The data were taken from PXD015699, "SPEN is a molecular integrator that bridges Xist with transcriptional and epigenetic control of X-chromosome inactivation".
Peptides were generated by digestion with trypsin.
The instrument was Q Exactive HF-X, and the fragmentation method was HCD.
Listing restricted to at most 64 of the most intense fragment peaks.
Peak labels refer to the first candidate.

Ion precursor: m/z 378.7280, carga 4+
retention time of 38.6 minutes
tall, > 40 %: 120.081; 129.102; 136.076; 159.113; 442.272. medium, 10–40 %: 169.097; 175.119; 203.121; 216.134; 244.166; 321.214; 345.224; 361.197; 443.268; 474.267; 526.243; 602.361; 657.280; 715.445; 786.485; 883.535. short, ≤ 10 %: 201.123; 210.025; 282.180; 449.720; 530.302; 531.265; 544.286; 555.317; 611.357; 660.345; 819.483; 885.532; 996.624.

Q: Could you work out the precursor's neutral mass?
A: 1510.883 Da, i.e. (m/z − 1.00728) × 4.

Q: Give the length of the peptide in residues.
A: A total of 14 residues.

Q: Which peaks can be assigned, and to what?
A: a2 159.11 | b2-18 169.10 | y1 175.12 | internal-SK 216.13 | internal-IPA 282.18 | y3 345.22 | y8^2+ 442.27 | y4 474.27 | y5 602.36 | b6-18 611.36 | y6 715.45 | y7 786.49 | y8 883.54 | y9 996.62

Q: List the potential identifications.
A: SVNSKIPALKEGLR (prob. 0.99)

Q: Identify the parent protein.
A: Kinesin-like protein KIF2C (Kif2c, Q922S8), residues 92 to 105.

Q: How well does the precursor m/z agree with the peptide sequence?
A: From the calculated m/z, 378.7281, an error of -0.2 ppm follows.

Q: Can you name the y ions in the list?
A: y1, y3, y4, y5, y6, y7, y8 and y9.

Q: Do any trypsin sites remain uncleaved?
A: 2, on the C-terminal side of K5 and K10.